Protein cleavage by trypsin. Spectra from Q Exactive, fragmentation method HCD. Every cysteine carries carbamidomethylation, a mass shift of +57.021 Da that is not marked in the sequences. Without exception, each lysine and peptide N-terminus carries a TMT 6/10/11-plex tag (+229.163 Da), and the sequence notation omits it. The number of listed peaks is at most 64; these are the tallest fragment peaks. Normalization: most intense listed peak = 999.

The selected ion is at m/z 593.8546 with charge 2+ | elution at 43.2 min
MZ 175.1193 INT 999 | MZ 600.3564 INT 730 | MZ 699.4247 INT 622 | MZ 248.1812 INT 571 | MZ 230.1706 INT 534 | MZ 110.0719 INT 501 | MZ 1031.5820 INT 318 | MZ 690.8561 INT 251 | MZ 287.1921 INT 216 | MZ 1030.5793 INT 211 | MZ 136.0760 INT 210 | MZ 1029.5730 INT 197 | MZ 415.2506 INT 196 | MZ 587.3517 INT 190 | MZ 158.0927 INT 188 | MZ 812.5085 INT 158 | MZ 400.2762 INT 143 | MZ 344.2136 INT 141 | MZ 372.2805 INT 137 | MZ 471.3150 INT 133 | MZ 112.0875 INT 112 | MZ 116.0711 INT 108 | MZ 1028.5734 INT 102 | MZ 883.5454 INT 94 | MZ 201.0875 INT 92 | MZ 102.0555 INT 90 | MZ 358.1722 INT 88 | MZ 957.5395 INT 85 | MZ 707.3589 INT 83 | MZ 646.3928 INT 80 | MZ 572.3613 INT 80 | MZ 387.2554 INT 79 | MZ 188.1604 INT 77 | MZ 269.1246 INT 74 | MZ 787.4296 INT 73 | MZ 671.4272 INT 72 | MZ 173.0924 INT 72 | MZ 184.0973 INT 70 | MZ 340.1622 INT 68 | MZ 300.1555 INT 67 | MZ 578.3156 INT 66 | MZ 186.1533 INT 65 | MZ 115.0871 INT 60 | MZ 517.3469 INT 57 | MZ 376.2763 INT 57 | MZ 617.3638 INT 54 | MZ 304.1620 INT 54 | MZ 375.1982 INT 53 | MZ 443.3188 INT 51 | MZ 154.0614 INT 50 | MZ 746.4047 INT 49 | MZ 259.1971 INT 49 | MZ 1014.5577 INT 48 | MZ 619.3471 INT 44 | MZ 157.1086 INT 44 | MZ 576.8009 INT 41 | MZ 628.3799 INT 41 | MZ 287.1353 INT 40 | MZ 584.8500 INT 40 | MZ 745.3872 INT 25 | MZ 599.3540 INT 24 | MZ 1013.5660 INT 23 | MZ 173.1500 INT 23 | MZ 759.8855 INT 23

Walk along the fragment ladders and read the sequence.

The uncharged mass of the precursor at m/z 593.8546 (2+) is 1185.695 Da.

y-ion series, C-terminus onward, starting at 19.018 (water plus a proton):
y1 175.1193: +156.1015 = R
y2 304.1620: +129.0427 = E
y3 375.1982: +71.0362 = A
y5 587.3517: +212.1535 = a gap consistent with L/I + V
y7 787.4296: +200.0779 = a gap consistent with A + E
Last y ion to MH+: 399.27 = a gap consistent with A + V, or G + L/I, after taking off the terminal +229.16

Starting from a proton (1.007), the b series reads from the N-terminus:
b1 287.1921: +286.1848 = G with the terminal +229.16
b2 400.2762: +113.0841 = L/I
b3 471.3150: +71.0388 = A
b4 600.3564: +129.0414 = E
b5 699.4247: +99.0683 = V
b6 812.5085: +113.0838 = L/I
b7 883.5454: +71.0369 = A
The whole peptide (MH+ - H2O) lies 285.15 above the last b ion, matching a gap consistent with E + R, or V + W

Record: peptide GLAEVIAER, matched; mass 1185.692 Da, calculated. The ladders do not distinguish L from I.

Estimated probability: 0.99
Labelled peaks:
102.0555	imm(E)
112.0875	imm(R-17)
157.1086	y1-18
158.0927	y1-17
173.0924	internal AE-28
175.1193	y1
201.0875	internal AE
230.1706	tag ion
259.1971	a1
287.1353	y2-17
287.1921	b1
300.1555	internal AEV
304.1620	y2
358.1722	y3-17
372.2805	a2
375.1982	y3
400.2762	b2
443.3188	a3
471.3150	b3
572.3613	a4
584.8500	precursor-18^2
587.3517	y5
600.3564	b4
671.4272	a5
699.4247	b5
787.4296	y7
812.5085	b6
883.5454	b7